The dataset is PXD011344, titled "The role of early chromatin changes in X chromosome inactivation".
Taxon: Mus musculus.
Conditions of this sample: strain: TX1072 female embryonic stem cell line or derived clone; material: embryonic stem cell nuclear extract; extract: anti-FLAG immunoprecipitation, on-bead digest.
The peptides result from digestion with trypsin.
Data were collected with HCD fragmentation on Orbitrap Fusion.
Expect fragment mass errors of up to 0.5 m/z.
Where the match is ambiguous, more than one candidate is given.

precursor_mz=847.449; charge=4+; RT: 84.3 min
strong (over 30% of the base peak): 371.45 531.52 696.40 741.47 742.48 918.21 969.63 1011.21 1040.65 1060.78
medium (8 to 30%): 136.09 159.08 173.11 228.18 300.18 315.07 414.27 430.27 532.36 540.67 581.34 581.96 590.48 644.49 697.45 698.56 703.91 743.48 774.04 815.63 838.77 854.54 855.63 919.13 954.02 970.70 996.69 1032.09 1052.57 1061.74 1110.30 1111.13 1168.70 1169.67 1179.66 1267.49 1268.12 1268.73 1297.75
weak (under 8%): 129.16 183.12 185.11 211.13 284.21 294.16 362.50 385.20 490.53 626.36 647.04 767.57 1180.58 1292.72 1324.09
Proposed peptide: RHSLAMPGETVLNGNQEWVVQADLPLTAAIR
Posterior probability: 0.99
Modifications: none | Intensity explained: 65% | Backbone bonds with an ion: 18 of 30 | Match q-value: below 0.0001 | From protein: Kazrin (Kazn, Q69ZS8) | Protein's organism: Mus musculus
Fragment assignments: 741.47 is y7; 1060.78 is b19 2+; 918.21 is b17 2+; 742.48 is y7 M+1; 531.52 is y5; 696.40 is b6; 969.63 is y9; 1011.21 is b18 2+; 371.45 is y7 2+; 1040.65 is y10; 1267.49 is b23 2+; 1110.30 is b20 2+; 1052.57 is a10; 697.45 is b6 M+1; 1168.70 is y11; 854.54 is y8; 159.08 is immonium W; 1169.67 is y11 M+1; 590.48 is b11 2+; 855.63 is y8 M+1; 430.27 is y4; 1179.66 is b11; 1297.75 is y24 2+; 703.91 is b13 2+; 644.49 is y6; 1180.58 is b11 M+1; 626.36 is y6-H2O; 490.53 is b9 2+; 1324.09 is b24 2+; 129.16 is a1; 647.04 is b12 2+; 1292.72 is b12; 294.16 is b2